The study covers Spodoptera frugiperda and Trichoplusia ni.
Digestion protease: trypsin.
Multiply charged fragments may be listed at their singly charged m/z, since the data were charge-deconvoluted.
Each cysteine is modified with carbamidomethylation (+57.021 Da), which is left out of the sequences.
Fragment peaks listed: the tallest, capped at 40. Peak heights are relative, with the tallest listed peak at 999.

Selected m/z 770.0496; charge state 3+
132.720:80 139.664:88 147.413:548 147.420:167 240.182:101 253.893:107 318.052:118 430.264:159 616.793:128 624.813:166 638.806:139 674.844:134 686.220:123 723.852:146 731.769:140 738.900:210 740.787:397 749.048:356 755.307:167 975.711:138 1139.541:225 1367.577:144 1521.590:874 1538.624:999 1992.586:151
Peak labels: 430.264 -> y4, 1139.541 -> b10, 638.806 -> b11²⁺, 723.852 -> b13²⁺
Possible identities:
1) RPLNEVNSNDHVAM(+15.99)AVDSPVK (0.60)
2) something else (0.40)
Measured neutral mass: 2307.127 Da